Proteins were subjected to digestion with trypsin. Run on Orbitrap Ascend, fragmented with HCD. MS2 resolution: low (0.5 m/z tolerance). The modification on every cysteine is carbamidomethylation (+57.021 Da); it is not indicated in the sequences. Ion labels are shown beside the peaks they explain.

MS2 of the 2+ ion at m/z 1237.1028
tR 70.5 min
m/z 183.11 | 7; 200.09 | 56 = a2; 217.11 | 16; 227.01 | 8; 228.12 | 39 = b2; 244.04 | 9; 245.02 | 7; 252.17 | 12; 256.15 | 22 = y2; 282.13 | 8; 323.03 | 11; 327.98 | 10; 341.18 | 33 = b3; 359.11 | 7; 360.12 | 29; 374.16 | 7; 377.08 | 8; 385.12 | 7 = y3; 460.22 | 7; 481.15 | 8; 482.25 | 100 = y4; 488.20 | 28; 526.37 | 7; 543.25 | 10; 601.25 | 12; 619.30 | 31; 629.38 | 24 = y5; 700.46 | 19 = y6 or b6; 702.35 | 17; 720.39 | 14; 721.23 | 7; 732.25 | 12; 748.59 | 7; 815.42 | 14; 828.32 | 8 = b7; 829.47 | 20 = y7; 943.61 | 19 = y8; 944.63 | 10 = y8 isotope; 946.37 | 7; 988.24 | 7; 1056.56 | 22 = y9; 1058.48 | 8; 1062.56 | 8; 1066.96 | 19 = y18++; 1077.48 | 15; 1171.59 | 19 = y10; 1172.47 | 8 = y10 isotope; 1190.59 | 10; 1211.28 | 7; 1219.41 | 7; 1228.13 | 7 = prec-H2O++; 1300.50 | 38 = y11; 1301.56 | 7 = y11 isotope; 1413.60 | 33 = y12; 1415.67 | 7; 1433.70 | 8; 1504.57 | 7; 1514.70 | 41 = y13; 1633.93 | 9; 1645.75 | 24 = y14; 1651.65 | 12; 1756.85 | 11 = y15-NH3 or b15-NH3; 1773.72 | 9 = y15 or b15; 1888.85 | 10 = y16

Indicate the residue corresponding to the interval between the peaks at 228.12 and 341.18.
The gap comes to 113.06. The residue that fits is leucine or isoleucine (L/I), residue mass 113.08.

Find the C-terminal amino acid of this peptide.
It is lysine (K).

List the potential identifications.
NLIPFDQMTIEDLNEAFPETK[Label:13C(6)15N(2)] (near certain)